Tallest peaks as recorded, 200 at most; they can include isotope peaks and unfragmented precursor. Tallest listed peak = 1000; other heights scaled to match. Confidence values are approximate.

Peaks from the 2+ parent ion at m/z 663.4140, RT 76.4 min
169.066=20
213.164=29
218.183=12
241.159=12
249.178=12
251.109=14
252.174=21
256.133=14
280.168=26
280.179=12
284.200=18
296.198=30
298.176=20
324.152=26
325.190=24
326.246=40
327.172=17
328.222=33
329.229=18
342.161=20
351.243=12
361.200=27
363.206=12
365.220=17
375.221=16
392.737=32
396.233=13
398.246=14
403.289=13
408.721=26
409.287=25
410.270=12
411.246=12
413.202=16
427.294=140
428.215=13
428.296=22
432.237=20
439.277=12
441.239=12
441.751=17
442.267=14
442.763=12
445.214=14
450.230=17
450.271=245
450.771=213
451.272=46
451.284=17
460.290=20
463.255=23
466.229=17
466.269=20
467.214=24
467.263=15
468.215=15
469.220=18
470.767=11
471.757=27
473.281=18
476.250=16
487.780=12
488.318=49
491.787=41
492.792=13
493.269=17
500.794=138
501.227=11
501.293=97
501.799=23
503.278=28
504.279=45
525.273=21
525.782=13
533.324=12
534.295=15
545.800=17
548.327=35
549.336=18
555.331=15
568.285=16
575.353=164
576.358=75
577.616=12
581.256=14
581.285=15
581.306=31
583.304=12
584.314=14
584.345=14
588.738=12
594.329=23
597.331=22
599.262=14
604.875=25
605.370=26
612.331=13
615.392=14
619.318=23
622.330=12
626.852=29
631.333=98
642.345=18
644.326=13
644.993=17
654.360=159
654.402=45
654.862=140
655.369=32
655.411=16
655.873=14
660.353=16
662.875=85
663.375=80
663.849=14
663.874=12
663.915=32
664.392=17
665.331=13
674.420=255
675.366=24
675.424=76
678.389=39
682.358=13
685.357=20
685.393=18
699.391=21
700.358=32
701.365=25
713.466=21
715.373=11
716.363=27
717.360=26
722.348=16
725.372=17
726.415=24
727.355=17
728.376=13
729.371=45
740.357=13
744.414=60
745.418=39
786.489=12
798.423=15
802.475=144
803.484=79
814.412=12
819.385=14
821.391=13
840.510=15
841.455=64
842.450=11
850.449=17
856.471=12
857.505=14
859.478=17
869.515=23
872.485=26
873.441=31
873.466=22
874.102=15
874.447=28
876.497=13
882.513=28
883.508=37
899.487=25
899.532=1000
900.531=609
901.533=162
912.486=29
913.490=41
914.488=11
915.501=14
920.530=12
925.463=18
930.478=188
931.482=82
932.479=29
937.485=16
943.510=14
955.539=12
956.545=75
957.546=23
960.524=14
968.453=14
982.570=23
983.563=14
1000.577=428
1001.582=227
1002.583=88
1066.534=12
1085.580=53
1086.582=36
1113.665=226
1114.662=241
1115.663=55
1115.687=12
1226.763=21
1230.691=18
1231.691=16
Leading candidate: VLITPQVSSLLR
Est. probability: 0.99
Mass error: +4.2 ppm; Matched intensity: 58%; Backbone bonds with an ion: 8 of 11; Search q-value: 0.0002; Protein's organism: Homo sapiens; Measured neutral mass: 1324.813 Da; Cleavage: one end was not made by the enzyme; Residues the ladder does not order: S9-R12
Matched peaks: 899.53 is y8 | 900.53 is y8+i | 1000.58 is y9 | 674.42 is y6 | 450.27 is y8²⁺ | 1114.66 is y10+i | 1001.58 is y9+i | 1113.67 is y10 | 450.77 is y8²⁺+i | 575.35 is y5 | 901.53 is y8+2i | 802.48 is y7 | 427.29 is b4 | 500.79 is y9²⁺ | 501.29 is y9²⁺+i | 1002.58 is y9+2i | 803.48 is y7+i | 675.42 is y6+i | 576.36 is y5+i | 1115.66 is y10+2i | 488.32 is y4 | 451.27 is y8²⁺+2i | 654.40 is parent-H2O²⁺ | 491.79 is y9-H2O²⁺ | 326.25 is b3 | 548.33 is y10-H2O²⁺ | 328.22 is int. LIT | 392.74 is y7-H2O²⁺ | 213.16 is b2 | 882.51 is y8-NH3 | 605.37 is y11-NH3²⁺ | 604.88 is y11-H2O²⁺ | 409.29 is b4-H2O | 325.19 is int. PQV | 982.57 is y9-H2O | 501.80 is y9²⁺+2i | 428.30 is b4+i | 1226.76 is y11 | 441.75 is y8-NH3²⁺

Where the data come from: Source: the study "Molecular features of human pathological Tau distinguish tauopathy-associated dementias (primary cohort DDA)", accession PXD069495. Taxon: Homo sapiens. Sample details: material: cerebral cortex; clinical group: Alzheimer disease; extract: sarkosyl-insoluble fraction. Digestion: trypsin. Run on timsTOF Pro.